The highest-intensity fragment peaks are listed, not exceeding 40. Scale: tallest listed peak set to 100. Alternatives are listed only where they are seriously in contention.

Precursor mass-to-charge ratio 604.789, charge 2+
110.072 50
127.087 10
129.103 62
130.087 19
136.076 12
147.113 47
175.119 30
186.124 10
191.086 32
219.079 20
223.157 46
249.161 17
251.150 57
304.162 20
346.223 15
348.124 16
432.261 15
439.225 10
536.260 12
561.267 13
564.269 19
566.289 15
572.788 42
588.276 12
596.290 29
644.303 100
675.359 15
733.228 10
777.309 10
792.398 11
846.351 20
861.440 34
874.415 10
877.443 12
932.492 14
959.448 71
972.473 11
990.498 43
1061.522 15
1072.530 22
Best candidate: M[Oxidation]AEADKDWVK, probability 0.99
Elemental formula: C52H81N13O18S; Calculated mass: 1207.5543 Da; Explained intensity: 36%; Precursor neutral mass: 1207.563 Da
Peak identities:
129.103  y1-H2O
130.087  y1-NH3
147.113  y1
191.086  a2
219.079  b2
348.124  b3
432.261  y3
572.788  parent-CH4SO++
777.309  b7
861.440  y7
972.473  y8-H2O
990.498  y8
1061.522  y9

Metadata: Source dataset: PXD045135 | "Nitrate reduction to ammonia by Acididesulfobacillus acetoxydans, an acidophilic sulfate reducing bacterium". The sample under study is from Acididesulfobacillus acetoxydans. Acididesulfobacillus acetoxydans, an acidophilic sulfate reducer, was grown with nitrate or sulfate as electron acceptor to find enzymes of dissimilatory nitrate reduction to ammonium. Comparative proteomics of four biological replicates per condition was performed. The protease here was trypsin. These are HCD spectra acquired on Orbitrap Exploris 480.